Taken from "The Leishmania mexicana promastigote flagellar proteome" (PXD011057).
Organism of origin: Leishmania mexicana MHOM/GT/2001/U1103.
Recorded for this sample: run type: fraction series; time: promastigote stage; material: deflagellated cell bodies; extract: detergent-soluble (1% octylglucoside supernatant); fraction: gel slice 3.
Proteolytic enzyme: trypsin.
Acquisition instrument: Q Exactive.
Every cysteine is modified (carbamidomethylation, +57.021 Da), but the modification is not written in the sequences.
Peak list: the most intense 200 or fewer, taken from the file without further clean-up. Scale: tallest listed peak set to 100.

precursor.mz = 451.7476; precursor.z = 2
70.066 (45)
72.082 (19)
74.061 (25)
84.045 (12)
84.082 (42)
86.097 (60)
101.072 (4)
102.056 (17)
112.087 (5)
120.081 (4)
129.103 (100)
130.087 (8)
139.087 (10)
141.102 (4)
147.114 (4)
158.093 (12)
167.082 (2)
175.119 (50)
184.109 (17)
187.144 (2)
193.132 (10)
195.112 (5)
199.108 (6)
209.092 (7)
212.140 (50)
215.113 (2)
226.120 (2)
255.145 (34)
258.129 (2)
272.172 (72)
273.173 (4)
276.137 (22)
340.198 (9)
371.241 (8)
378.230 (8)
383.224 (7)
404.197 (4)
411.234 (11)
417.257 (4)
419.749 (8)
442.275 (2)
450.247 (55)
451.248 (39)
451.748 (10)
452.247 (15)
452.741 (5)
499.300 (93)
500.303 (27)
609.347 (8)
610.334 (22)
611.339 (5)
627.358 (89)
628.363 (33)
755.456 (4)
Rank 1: M(ox)KQGAVPR
Conf.: 99%
Modified residues: oxidation on M1
Theoretical neutral mass: 901.4804 Da
Precursor mass error: +0.3 ppm
Matched intensity: 62%
Bond coverage: 7 of 7
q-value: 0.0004
Observed mass: 901.481 Da
Peak annotations:
| m/z | ion |
|---|---|
| 175.119 | y1 |
| 272.172 | y2 |
| 371.241 | y3 |
| 442.275 | y4 |
| 499.300 | y5 |
| 627.358 | y6 |
| 755.456 | y7 |
| 378.230 | y7²⁺ |
| 276.137 | b2 |
| 404.197 | b3 |
| 158.093 | y1-NH3 |
| 255.145 | y2-NH3 |
| 610.334 | y6-NH3 |
| 212.140 | b2-CH4SO |
| 258.129 | b2-H2O |
| 340.198 | b3-CH4SO |
| 419.749 | precursor-CH4SO²⁺ |
| 451.748 | precursor²⁺ |
| 70.066 | P immonium |
| 72.082 | V immonium |
| 84.045 | Q-NH3 immonium |
| 84.082 | K-NH3 immonium |
| 101.072 | Q immonium |
| 112.087 | R-NH3 immonium |
| 273.173 | y2 iso1 |
| 500.303 | y5 iso1 |
| 611.339 | y6-NH3 iso1 |
| 628.363 | y6 iso1 |